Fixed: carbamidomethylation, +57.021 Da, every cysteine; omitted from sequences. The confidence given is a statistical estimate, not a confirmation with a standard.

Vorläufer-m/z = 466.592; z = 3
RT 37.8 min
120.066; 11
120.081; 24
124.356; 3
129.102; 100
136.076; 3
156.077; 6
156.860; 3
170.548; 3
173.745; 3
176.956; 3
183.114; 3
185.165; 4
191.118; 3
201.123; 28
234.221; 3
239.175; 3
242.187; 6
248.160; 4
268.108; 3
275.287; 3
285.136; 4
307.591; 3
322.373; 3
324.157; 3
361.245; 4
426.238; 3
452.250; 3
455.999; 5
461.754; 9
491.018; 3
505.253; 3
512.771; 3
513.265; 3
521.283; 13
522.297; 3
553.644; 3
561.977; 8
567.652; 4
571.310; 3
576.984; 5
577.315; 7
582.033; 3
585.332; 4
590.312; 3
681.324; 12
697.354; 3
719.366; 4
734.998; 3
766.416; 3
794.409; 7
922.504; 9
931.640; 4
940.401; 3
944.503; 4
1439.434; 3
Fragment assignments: 120.066 y1 +T, 248.160 y2 +K, 361.245 y3 +L, 590.312 y5 +ND, 944.503 y8 +PEK, 521.283 y9(2+) +P, 585.332 y10(2+) +K, 922.504 b8, 461.754 b8(2+), 512.771 y9-17(2+), 201.123 a2, 324.157 internal PPE, 452.250 internal KPPE, 681.324 internal PPEKND, 697.354 internal PEKNDL
Best candidate: DLKPPEKNDLKT, 99%
PTMs: none
Monoisotopic mass: 1396.7562 Da
Explained intensity: 30%
Cleavages seen: 8 of 11
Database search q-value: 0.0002
Organism: Trichoplusia ni

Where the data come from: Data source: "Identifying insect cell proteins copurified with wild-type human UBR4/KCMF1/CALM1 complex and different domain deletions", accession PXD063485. Organism(s): Trichoplusia ni. The sample: strain: High Five cells; material: purified recombinant human UBR4/KCMF1/CALM1 complex with copurified insect proteins; extract: HisTrap affinity and size-exclusion purification. Digestion of the proteins employed Asp-N. Spectra were acquired by HCD fragmentation; the instrument was Orbitrap Exploris 480.